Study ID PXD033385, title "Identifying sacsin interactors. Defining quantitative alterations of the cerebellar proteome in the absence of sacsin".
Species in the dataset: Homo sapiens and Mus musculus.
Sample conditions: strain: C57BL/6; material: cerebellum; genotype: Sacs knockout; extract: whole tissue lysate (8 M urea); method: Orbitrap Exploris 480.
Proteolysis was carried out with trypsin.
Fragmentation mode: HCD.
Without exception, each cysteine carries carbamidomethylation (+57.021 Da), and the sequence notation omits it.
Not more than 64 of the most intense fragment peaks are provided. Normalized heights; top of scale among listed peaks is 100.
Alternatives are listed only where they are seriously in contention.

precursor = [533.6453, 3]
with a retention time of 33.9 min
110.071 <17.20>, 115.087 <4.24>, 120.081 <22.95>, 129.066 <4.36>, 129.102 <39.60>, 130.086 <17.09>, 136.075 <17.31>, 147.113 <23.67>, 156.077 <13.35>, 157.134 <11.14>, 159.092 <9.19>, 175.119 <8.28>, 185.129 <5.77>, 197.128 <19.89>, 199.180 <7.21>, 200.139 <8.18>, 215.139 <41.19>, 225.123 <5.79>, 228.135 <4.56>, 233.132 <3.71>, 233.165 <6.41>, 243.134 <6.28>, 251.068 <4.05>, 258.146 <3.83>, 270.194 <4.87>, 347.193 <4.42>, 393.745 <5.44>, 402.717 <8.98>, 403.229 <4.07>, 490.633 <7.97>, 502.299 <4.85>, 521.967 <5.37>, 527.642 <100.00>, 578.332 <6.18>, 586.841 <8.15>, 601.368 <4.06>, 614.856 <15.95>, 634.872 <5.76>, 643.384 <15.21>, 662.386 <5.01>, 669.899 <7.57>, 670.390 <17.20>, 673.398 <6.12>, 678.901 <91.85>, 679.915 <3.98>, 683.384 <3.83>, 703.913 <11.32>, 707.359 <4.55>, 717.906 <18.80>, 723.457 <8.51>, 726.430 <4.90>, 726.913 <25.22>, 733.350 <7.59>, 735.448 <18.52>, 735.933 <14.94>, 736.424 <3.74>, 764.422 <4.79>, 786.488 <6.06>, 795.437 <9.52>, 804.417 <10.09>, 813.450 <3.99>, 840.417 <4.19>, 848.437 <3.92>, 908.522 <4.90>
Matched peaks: 147.113 y1 | 673.398 y5 | 786.488 y6 | 393.745 y6²⁺ | 586.841 y9²⁺ | 643.384 y10²⁺ | 678.901 y11²⁺ | 735.448 y12²⁺ | 490.633 y12³⁺ | 243.134 b2 | 813.450 b7 | 662.386 b11²⁺ | 726.913 b12²⁺ | 129.102 y1-H2O | 130.086 y1-NH3 | 258.146 y2-H2O | 578.332 y9-NH3²⁺ | 634.872 y10-NH3²⁺ | 669.899 y11-H2O²⁺ | 670.390 y11-NH3²⁺ | 225.123 b2-H2O | 795.437 b7-H2O | 908.522 b8-H2O | 717.906 b12-H2O²⁺ | 215.139 a2 | 527.642 prec-H2O³⁺ | 157.134 internal LA-CO | 185.129 internal LA | 270.194 internal LR
Proposed sequence: ELALRTELIRQEK
How sure: 99%
Elemental formula: C69H123N21O22
Calculated mass: 1597.9152 Da
Precursor error: -0.7 ppm
Intensity explained: 65%
Backbone bonds with an ion: 8 of 12
Measured neutral mass: 1597.914 Da
Residues whose order the peaks leave open: R5-E7, I9-Q11